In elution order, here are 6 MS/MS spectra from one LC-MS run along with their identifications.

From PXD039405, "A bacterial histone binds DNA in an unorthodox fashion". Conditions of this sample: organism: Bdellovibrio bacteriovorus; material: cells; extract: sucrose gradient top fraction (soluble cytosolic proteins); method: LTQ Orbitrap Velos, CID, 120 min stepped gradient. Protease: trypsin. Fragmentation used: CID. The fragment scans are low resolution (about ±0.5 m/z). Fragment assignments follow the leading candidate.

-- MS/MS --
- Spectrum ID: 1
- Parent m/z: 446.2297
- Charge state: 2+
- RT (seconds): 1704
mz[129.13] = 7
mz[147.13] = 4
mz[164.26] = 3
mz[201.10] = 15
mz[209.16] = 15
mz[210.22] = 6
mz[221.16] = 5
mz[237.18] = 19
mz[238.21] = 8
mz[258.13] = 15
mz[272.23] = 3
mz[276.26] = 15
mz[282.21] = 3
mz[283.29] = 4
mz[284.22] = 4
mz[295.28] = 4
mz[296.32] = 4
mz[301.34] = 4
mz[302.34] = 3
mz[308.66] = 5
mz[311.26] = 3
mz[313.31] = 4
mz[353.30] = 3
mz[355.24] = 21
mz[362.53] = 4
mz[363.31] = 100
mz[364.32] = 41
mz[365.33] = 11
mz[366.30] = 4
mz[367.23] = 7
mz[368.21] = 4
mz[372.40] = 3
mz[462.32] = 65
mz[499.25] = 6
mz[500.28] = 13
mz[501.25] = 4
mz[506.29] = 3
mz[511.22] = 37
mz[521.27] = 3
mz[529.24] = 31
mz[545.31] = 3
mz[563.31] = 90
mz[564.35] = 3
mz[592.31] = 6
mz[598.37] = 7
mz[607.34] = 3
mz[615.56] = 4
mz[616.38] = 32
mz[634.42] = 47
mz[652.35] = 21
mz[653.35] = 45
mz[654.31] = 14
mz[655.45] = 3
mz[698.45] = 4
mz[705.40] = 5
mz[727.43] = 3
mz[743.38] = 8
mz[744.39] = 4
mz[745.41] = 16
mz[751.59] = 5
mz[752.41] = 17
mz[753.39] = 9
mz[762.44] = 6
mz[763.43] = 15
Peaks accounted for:
- b2, 129.13
- b3, 258.13
- y2, 276.26
- y5(2+), 282.21
- b4-18, 311.26
- y3, 363.31
- y4, 462.32
- b6-18, 511.22
- b6, 529.24
- y5-18, 545.31
- y5, 563.31
- y5 iso1, 564.35
- b7-18, 598.37
- b7, 616.38
- y6, 634.42
- y7-18, 745.41
- y7, 763.43
Shortlist:
1) GAEATVSTR - 0.99
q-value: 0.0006

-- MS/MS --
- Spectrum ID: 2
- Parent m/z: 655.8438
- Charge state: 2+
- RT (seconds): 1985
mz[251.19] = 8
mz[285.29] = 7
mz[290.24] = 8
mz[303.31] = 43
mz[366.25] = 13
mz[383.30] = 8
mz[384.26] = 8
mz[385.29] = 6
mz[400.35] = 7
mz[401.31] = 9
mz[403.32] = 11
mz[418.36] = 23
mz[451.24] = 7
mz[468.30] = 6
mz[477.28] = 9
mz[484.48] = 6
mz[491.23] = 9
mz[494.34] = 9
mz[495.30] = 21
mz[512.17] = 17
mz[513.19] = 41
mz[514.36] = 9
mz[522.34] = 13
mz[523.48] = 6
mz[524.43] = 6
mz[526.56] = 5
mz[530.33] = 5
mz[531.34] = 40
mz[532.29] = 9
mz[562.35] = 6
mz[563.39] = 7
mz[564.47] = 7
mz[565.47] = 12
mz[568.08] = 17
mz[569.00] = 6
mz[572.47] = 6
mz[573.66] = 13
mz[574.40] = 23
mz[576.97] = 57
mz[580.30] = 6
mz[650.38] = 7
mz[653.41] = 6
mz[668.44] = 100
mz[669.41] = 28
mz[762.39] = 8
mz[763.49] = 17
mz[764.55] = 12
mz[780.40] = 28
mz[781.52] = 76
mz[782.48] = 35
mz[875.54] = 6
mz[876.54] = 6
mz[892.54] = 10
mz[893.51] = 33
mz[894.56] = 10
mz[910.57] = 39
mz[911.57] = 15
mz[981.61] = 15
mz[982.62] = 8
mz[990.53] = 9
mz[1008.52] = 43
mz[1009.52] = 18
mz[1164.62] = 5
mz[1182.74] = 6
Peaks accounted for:
- y2-18, 285.29
- y2, 303.31
- b5-18, 383.30
- y3-18, 400.35
- b5 or y3-17, 401.31
- y3, 418.36
- b6-18, 512.17
- b6, 530.33
- y4, 531.34
- y4 iso1, 532.29
- y10(2+), 576.97
- y5-18, 650.38
- y5, 668.44
- y5 iso1, 669.41
- b8-18, 762.39
- y6-18 or b8-17, 763.49
- b8, 780.40
- y6, 781.52
- y6 iso1, 782.48
- b9-18, 875.54
- y7-18, 892.54
- b9, 893.51
- b9 iso1, 894.56
- y7, 910.57
- y7 iso1, 911.57
- y8, 981.61
- y8 iso1, 982.62
- b10-18, 990.53
- b10, 1008.52
- b10 iso1, 1009.52
- b11, 1164.62
Shortlist:
1) GTGNAEIHLDRK - 0.99
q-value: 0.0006

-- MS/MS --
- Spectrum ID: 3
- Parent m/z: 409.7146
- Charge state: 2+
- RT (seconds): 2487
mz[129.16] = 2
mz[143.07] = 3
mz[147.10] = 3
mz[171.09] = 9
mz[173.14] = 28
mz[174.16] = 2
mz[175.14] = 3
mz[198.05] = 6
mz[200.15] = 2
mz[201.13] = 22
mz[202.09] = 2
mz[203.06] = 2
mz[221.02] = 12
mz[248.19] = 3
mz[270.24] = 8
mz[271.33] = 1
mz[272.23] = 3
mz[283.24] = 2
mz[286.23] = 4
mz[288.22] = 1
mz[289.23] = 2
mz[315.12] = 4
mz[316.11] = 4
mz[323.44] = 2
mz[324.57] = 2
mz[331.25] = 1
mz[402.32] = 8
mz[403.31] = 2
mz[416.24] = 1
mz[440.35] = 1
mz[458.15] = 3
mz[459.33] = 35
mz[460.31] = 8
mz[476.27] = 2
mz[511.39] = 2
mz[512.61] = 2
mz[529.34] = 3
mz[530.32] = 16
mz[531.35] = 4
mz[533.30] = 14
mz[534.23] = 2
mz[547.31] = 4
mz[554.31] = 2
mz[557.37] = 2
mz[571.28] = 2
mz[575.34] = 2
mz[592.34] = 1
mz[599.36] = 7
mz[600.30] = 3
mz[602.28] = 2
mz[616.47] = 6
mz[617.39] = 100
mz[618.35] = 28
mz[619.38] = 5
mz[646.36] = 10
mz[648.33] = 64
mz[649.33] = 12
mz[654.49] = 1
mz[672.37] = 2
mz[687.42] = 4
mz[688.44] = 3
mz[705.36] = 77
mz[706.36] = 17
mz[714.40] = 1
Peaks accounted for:
- a2, 143.07
- y1, 147.10
- b2, 171.09
- y2, 248.19
- b3, 286.23
- b5, 458.15
- y4, 476.27
- y5, 533.30
- y5 iso1, 534.23
- y6, 648.33
- y6 iso1, 649.33
- y7-18, 687.42
- y7, 705.36
- y7 iso1, 706.36
Shortlist:
1) LGDGDITK - 0.99
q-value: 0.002

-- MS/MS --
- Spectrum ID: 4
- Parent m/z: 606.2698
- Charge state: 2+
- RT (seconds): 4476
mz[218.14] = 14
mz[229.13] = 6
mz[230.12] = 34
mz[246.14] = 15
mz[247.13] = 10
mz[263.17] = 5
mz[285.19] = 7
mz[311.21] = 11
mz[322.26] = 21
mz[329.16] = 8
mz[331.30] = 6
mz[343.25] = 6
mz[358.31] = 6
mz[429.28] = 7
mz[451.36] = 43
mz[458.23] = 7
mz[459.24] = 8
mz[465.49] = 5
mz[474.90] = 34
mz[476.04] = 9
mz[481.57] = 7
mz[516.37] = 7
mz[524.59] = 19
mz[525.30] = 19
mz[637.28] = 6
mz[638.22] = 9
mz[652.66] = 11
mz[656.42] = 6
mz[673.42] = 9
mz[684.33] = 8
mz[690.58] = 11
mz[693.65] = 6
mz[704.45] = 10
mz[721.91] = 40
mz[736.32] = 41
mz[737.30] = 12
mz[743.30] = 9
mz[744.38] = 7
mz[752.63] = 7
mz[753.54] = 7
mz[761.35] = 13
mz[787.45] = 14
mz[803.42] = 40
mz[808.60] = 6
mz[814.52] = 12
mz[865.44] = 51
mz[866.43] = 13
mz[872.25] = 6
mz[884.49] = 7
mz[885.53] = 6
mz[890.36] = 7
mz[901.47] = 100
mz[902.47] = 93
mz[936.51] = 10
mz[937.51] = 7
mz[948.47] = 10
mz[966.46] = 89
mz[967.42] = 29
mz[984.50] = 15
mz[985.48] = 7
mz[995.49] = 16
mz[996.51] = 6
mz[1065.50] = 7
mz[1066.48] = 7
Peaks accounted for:
- a2, 218.14
- b2-17, 229.13
- b2, 246.14
- y2, 322.26
- b3-18, 329.16
- y3, 451.36
- b4-18, 458.23
- b4-17, 459.24
- y8-18(2+), 474.90
- y6, 736.32
- y6 iso1, 737.30
- b7-18, 743.30
- b7, 761.35
- y7, 865.44
- y7 iso1, 866.43
- b8, 890.36
- y8-18, 948.47
- y8, 966.46
- y8 iso1, 967.42
Shortlist:
1) NMTEEGVEFR - 0.99
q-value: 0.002

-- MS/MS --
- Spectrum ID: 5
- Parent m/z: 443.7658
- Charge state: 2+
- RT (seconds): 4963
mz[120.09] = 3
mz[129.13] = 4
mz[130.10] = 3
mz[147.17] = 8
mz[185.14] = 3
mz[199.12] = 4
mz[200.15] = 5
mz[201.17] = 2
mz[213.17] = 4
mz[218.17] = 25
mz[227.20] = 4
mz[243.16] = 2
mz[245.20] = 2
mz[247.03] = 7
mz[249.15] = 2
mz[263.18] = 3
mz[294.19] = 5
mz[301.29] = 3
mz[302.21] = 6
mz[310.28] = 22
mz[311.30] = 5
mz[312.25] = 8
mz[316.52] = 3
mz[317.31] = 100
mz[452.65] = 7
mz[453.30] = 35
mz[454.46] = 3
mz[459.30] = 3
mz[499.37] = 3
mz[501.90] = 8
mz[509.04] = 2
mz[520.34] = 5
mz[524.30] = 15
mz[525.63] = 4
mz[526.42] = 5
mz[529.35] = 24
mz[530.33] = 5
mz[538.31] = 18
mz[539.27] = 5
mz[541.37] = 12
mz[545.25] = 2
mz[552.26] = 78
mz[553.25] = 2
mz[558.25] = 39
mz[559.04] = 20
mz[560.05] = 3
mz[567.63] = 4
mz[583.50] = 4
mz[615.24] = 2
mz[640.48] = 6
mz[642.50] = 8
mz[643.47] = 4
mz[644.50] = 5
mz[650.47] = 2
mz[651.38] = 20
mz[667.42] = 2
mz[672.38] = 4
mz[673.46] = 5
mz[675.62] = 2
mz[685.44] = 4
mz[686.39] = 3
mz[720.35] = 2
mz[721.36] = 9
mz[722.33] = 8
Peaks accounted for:
- y1-18, 129.13
- y1, 147.17
- y2, 218.17
- b2, 245.20
- y3, 317.31
- b4-18, 453.30
- b4-18 iso1, 454.46
- y5, 529.35
- y5 iso1, 530.33
- b5-18, 552.26
- b5-18 iso1, 553.25
- y6, 642.50
- y6 iso1, 643.47
- b6-18, 651.38
Shortlist:
1) EDLLVVAK - 0.99
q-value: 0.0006

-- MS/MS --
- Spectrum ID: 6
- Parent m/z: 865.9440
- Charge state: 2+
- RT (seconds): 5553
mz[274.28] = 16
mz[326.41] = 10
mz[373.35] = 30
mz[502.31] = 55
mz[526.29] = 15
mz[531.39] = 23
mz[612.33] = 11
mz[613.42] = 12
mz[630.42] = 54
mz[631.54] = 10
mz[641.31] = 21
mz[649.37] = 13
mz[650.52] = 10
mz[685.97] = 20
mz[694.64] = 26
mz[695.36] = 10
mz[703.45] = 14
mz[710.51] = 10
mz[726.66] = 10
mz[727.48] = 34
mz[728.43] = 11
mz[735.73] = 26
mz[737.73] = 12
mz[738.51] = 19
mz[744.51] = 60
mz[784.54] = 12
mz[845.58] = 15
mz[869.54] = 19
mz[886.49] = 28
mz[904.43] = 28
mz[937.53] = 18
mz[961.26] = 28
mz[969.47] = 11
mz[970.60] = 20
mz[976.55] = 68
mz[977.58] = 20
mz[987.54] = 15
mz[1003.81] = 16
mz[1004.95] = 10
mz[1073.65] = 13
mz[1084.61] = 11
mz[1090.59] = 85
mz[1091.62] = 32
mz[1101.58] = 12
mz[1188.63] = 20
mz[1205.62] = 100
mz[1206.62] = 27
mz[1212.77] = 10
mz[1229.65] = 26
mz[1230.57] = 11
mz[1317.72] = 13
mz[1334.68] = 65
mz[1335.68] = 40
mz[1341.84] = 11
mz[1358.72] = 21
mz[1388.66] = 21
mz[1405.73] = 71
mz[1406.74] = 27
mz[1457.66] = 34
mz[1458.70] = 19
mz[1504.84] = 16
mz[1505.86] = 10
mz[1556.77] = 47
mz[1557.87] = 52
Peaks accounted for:
- y2, 274.28
- b3, 326.41
- y3, 373.35
- y4, 502.31
- b5, 526.29
- y5-18, 612.33
- a6 or y5-17, 613.42
- y5, 630.42
- y5 iso1, 631.54
- b6, 641.31
- y12(2+), 703.45
- y6-17 or a7, 727.48
- b7-17, 738.51
- y6, 744.51
- y7, 845.58
- b8-17, 869.54
- b8, 886.49
- b9-18, 969.47
- b9-17, 970.60
- y8, 976.55
- y8 iso1, 977.58
- b9, 987.54
- b10-17, 1084.61
- y9, 1090.59
- y9 iso1, 1091.62
- b10, 1101.58
- y10-17, 1188.63
- y10, 1205.62
- y10 iso1, 1206.62
- b11, 1229.65
- b11 iso1, 1230.57
- y11, 1334.68
- y11 iso1, 1335.68
- b12, 1358.72
- y12-17, 1388.66
- y12, 1405.73
- y12 iso1, 1406.74
- b13, 1457.66
- b13 iso1, 1458.70
- y13, 1504.84
- y13 iso1, 1505.86
- b14, 1556.77
- b14 iso1, 1557.87
Shortlist:
1) ILVAEDNMTNQEVVR - 0.99
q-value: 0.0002